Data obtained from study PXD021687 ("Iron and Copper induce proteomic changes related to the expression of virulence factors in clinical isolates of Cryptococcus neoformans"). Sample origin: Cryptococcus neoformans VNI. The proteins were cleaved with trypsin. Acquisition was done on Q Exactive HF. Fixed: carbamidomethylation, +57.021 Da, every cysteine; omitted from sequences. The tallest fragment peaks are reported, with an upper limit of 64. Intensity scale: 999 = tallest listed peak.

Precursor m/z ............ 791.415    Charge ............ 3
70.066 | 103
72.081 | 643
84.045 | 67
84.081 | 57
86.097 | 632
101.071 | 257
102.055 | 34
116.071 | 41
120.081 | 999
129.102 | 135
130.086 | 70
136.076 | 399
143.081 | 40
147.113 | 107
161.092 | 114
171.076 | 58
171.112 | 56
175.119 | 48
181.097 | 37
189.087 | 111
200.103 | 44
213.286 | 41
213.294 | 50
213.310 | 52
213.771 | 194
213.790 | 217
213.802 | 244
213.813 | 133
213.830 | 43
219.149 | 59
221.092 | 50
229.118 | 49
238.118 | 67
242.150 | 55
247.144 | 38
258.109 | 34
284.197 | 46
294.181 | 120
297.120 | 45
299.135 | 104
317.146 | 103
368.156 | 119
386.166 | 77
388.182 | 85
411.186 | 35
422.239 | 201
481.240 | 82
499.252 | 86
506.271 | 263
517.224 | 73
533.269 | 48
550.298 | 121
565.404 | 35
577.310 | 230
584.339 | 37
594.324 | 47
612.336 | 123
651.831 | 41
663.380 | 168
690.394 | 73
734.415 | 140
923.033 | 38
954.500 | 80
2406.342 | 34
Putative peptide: EGAGALLTGFGPTFVGYAIQGAFK (fairly high)
PTMs: none
Chemical formula: C112H166N26O31
Explained intensity: 66%
Bonds covered: 11 of 23
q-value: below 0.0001
Species: Cryptococcus neoformans
Precursor neutral mass: 2371.223 Da
Residues whose order the peaks leave open: E1-A3, G4-A5, T8-V15, G16-Y17, G21-A22
What each peak is:
70.066 | 103 imm(P)
72.081 | 643 imm(V)
84.045 | 67 imm(E-18)
84.081 | 57 imm(K-17)
86.097 | 632 imm(L/I)
101.071 | 257 imm(Q)
102.055 | 34 a1
116.071 | 41 ?
120.081 | 999 imm(F)
129.102 | 135 y1-18
130.086 | 70 y1-17
136.076 | 399 imm(Y)
143.081 | 40 ?
147.113 | 107 y1
161.092 | 114 ?
171.076 | 58 ?
171.112 | 56 ?
175.119 | 48 ?
181.097 | 37 ?
189.087 | 111 ?
200.103 | 44 internal AGA
213.286 | 41 ?
213.294 | 50 ?
213.310 | 52 ?
213.771 | 194 ?
213.790 | 217 ?
213.802 | 244 ?
213.813 | 133 ?
213.830 | 43 ?
219.149 | 59 internal FV-28
221.092 | 50 internal GY
229.118 | 49 ?
238.118 | 67 ?
242.150 | 55 internal IQ
247.144 | 38 internal FV
258.109 | 34 b3
284.197 | 46 ?
294.181 | 120 y2
297.120 | 45 b4-18
299.135 | 104 ?
317.146 | 103 ?
368.156 | 119 b5-18
386.166 | 77 b5
388.182 | 85 ?
411.186 | 35 ?
422.239 | 201 y4
481.240 | 82 b6-18
499.252 | 86 b6
506.271 | 263 ?
517.224 | 73 ?
533.269 | 48 y5-17
550.298 | 121 y5
565.404 | 35 ?
577.310 | 230 ?
584.339 | 37 a7
594.324 | 47 b7-18
612.336 | 123 b7
651.831 | 41 ?
663.380 | 168 y6
690.394 | 73 ?
734.415 | 140 y7
923.033 | 38 ?
954.500 | 80 y9
2406.342 | 34 ?